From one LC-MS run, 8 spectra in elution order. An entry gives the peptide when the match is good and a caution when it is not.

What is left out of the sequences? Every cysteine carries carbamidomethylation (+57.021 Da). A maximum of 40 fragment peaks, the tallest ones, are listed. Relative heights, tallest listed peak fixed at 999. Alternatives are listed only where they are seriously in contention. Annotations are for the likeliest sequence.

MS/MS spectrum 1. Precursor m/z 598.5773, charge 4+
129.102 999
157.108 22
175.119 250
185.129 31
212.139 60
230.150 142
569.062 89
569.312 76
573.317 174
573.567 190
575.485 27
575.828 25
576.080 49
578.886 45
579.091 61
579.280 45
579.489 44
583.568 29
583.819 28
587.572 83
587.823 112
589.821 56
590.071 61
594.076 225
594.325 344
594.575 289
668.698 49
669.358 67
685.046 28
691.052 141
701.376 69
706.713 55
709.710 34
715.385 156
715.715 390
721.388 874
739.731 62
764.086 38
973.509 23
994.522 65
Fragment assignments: y1-H2O 157.11 | y1 175.12 | b2-H2O 212.14 | b2 230.15 | y19 4+ 573.32 | y19 4+ isotope 573.57 | precursor-H2O 4+ 594.08 | precursor-NH3 4+ 594.33 | precursor-NH3 4+ isotope 594.58 | y16 3+ 668.70 | y18 3+ 721.39 | b19 3+ 739.73 | y19 3+ 764.09
Best hit: TKGTSSFGKRRNKTHTLCRR (confidence 60%)

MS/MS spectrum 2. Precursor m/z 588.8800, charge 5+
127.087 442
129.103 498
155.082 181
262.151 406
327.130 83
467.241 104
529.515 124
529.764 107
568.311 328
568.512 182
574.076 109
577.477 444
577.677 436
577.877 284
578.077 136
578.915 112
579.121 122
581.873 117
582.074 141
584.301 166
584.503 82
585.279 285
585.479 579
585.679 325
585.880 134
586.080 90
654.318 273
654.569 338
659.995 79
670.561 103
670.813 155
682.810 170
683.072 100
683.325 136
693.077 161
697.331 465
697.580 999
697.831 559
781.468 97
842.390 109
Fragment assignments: a2 127.09 | b2 155.08 | y2 262.15 | b4 327.13 | y8 2+ 467.24 | y25 5+ 577.48 | y25 5+ isotope 577.68 | y25 5+ 2nd isotope 577.88 | y25 5+ 3rd isotope 578.08 | precursor-H2O 5+ 585.28 | precursor-NH3 5+ 585.48 | precursor-NH3 5+ isotope 585.68 | precursor-NH3 5+ 2nd isotope 585.88 | precursor-NH3 5+ 3rd isotope 586.08 | y16 3+ 660.00
Best hit: GPGDGGNRDHWKESDRKDGKKDQDSR (confidence 60%)

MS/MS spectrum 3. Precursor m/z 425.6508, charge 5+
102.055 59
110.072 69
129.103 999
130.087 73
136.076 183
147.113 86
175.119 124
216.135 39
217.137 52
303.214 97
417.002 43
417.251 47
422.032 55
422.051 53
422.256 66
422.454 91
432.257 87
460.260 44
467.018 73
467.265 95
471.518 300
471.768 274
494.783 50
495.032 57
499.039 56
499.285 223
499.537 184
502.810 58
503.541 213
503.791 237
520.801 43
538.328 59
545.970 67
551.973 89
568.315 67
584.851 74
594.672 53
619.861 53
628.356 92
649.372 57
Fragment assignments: E immonium 102.06 | H immonium 110.07 | y1 175.12 | y5 3+ 216.14 | y2 303.21 | precursor-H2O 5+ 422.05 | precursor-H2O 5+ isotope 422.26 | precursor-H2O 5+ 2nd isotope 422.45 | y3 432.26 | y8 2+ 520.80 | y13 3+ 551.97 | y9 2+ 584.85 | y14 3+ 594.67 | y15 3+ 628.36 | y10 2+ 649.37
Best hit: LKTKENLEKTRHTLEKR (confidence 99%)
PTMs: none | Error: +0.1 ppm | Intensity explained: 23% | Organism: Homo sapiens

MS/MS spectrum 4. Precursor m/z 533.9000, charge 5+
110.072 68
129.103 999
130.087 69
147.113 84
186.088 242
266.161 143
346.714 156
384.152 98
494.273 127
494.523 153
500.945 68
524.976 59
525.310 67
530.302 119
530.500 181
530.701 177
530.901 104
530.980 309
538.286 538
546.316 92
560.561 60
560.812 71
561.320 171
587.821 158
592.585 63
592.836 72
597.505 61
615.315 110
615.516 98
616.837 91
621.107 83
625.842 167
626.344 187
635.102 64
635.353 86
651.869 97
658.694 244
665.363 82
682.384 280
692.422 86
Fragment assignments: H immonium 110.07 | y1-H2O 129.10 | y1-NH3 130.09 | y1 147.11 | b2 186.09 | KH internal 266.16 | b6 2+ 346.71 | PGGGD internal 384.15 | precursor-H2O 5+ 530.30 | precursor-NH3 5+ 530.50 | precursor-NH3 5+ isotope 530.70 | precursor-NH3 5+ 2nd isotope 530.90 | y13 3+ 530.98 | b11 2+ 538.29 | b5-H2O 546.32 | y9 2+ 561.32 | b12 2+ 587.82 | y10-H2O 2+ 616.84 | y10 2+ 625.84 | y17 3+ 626.34 | b13 2+ 651.87 | y18 3+ 658.69 | y5 665.36 | y11 2+ 682.38 | b6 692.42
Best hit: ANIKHKPGGGDVKIESQKLNFKEK (confidence 90%)
PTMs: none | Error: -2.8 ppm | Intensity explained: 80% | Organism: Homo sapiens

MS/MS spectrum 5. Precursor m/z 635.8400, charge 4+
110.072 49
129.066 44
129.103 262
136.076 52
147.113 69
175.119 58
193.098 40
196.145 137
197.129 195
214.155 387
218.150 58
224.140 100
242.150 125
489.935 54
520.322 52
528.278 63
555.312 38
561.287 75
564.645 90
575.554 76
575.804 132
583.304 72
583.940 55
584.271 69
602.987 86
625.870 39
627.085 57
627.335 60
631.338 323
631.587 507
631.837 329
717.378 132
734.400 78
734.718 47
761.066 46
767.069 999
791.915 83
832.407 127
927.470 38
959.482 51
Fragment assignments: y1-H2O 129.10 | y1 147.11 | a2 214.16 | y2 218.15 | b2-H2O 224.14 | b2 242.15 | y5 561.29 | y22 4+ 575.55 | y22 4+ isotope 575.80 | precursor-H2O 4+ 631.34 | precursor-NH3 4+ 631.59 | precursor-NH3 4+ isotope 631.84 | y7 717.38 | y21 3+ 734.72 | y22 3+ 767.07 | y8 832.41 | y18 2+ 959.48
Best hit: QLPGVKSEGKRKGDEVDGVDEVAK (confidence 90%)
PTMs: none | Error: +2.6 ppm | Intensity explained: 71% | Organism: Homo sapiens

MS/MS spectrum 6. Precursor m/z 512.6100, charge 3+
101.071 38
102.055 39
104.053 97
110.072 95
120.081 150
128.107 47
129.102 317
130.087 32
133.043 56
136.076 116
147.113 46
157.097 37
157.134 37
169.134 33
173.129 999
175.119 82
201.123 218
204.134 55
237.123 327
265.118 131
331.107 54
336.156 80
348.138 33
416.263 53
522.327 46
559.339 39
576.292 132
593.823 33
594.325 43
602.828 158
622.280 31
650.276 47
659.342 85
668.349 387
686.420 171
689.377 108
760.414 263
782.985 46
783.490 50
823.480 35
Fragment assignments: E immonium 102.06 | M immonium 104.05 | H immonium 110.07 | F immonium 120.08 | y1-H2O 129.10 | y1-NH3 130.09 | y1 147.11 | a2 173.13 | b2 201.12 | y2 204.13 | y10-H2O 2+ 593.82 | y10-H2O 2+ isotope 594.33 | y10 2+ 602.83 | y11-H2O 2+ 659.34 | y11 2+ 668.35 | y6 686.42 | y7 823.48
Best hit: SIMSFFHPKKEGK (confidence 90%)
PTMs: none | Error: +7.5 ppm | Intensity explained: 61% | Organism: Homo sapiens

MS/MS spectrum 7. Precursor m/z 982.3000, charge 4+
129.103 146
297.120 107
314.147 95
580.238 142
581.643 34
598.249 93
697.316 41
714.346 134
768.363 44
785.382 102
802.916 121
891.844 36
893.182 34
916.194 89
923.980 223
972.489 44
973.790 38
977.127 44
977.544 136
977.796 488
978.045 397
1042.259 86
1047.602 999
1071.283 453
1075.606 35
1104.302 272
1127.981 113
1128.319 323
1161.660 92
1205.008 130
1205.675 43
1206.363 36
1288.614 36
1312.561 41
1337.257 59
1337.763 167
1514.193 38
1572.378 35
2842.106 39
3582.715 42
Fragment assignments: b3-NH3 297.12 | b3 314.15 | b6-NH3 598.25 | b7-NH3 697.32 | b7 714.35 | b8-NH3 768.36 | b8 785.38 | y25 3+ 891.84 | precursor-H2O 4+ 977.54 | precursor-NH3 4+ 977.80 | precursor-NH3 4+ isotope 978.05 | y30 3+ 1047.60 | y31 3+ 1071.28 | y20 2+ 1075.61 | y32 3+ 1104.30 | y33 3+ 1127.98 | y33 3+ isotope 1128.32 | y34 3+ 1161.66 | y25 2+ 1337.26 | y25 2+ isotope 1337.76
Best hit: QGQETAVAPSLVAPALNKPKKPLTSSSAAPQRPISTQR with an M+1 precursor (confidence 60%)

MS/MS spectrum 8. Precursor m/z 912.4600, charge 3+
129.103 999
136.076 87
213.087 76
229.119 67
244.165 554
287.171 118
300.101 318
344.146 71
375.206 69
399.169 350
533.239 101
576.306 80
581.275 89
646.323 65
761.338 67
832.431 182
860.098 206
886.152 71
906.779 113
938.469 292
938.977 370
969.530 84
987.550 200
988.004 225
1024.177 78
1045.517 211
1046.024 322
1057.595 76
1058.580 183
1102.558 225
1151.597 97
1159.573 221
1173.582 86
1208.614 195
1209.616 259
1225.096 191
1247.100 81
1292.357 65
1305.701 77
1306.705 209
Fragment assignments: y1-H2O 129.10 | y2 244.17 | b3 287.17 | DID internal 344.15 | y3 375.21 | b5 533.24 | y9 2+ 576.31 | b6 646.32 | b7 761.34 | y14 2+ 832.43 | precursor-NH3 3+ 906.78 | y16 2+ 938.47 | y16 2+ isotope 938.98 | y17 2+ 988.00 | y18 2+ 1045.52 | y18 2+ isotope 1046.02 | y9 1151.60 | y20 2+ 1159.57 | y10 1208.61 | y10 isotope 1209.62 | y21 2+ 1225.10
Best hit: SAKMDIDVPDVEVQGPDWHLKMPK (confidence 90%)
PTMs: none | Error: +4.5 ppm | Intensity explained: 65% | Organism: Homo sapiens

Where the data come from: Taxonomy: Homo sapiens. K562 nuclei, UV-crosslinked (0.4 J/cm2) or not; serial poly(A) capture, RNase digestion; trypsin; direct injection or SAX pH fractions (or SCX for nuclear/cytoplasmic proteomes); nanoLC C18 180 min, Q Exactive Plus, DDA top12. Experimental condition: strain: K562; material: cytoplasmic fraction; extract: total protein; method: nanoLC-MS/MS Q Exactive Plus, data-dependent; fraction: unfractionated. Digested with trypsin. The method of fragmentation was HCD.